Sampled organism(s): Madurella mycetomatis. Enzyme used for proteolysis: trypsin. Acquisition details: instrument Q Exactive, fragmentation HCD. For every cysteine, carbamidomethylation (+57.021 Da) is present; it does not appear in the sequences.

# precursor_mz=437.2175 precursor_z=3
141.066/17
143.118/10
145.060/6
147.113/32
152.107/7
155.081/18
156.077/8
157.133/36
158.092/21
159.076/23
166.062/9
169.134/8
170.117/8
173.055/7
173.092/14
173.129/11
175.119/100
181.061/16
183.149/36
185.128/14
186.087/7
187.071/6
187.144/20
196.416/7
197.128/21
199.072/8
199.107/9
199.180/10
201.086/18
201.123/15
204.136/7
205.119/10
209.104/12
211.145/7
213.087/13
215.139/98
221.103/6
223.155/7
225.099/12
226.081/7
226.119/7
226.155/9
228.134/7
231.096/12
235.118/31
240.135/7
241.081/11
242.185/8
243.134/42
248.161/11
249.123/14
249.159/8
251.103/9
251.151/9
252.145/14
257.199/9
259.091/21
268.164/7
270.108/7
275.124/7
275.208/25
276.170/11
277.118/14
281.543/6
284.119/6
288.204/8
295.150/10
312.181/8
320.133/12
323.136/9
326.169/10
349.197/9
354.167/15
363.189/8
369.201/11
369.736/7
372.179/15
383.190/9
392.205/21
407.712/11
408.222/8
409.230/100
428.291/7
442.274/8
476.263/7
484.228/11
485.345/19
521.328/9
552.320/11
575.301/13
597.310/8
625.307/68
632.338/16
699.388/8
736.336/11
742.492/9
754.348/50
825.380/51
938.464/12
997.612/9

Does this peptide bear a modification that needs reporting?
No.

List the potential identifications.
LEELAESEPHR (99%)

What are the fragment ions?
y_1+ = 175.119; y_3+ = 409.230; a_2+ = 215.139; y_5+ = 625.307; y_7+ = 825.380; y_6+ = 754.348; b_2+ = 243.134; y_1-NH3+ = 158.092; y_3-NH3+ = 392.205; b_3-H2O+ = 354.167; b_3+ = 372.179; y_8+ = 938.464; y_6-H2O+ = 736.336; y_2-NH3+ = 295.150; y_3++ = 205.119; y_2+ = 312.181

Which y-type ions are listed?
y1, y2, y3, y5, y6, y7 and y8.

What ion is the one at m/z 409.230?
The ion y_3+ accounts for m/z 409.230: the last 3 residues (PHR), charge 1+.

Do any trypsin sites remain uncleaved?
Zero missed sites.

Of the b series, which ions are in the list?
b2 and b3.